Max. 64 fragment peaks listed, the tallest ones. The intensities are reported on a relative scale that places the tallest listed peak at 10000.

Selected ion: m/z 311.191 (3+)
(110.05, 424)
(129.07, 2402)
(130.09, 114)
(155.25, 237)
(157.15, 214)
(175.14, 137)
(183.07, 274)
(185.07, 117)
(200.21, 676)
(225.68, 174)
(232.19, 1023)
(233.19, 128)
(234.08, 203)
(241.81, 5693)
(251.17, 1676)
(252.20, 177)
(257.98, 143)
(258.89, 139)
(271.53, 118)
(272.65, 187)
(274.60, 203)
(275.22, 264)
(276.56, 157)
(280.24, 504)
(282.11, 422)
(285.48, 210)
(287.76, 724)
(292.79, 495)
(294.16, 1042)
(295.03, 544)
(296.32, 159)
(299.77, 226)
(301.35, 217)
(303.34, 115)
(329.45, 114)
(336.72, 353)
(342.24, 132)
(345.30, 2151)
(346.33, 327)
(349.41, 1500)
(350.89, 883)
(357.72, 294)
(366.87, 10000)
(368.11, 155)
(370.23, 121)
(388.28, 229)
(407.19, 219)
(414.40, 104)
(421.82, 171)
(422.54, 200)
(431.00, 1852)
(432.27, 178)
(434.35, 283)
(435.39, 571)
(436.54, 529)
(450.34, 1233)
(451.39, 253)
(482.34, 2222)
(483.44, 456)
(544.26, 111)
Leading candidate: AKLHHLGR [secure]
Calculated monoisotopic mass: 930.5512 Da | Observed mass: 930.551 Da | Order not shown by the fragments: L3-H4, G7-R8
Ion assignments: 366.87 = y6^2; 241.81 = y4^2; 482.34 = y4; 345.30 = y3; 431.00 = y7^2; 450.34 = b4; 294.16 = b5^2; 232.19 = y2; 350.89 = b6^2; 200.21 = b2; 483.44 = y4+i; 110.05 = immonium H; 451.39 = b4+i

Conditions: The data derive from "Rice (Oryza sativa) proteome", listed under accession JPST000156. Origin (species): Oryza sativa. The digest was prepared with trypsin. Measured on LTQ Orbitrap. Fragment masses are of low resolution, good to about 0.5 m/z.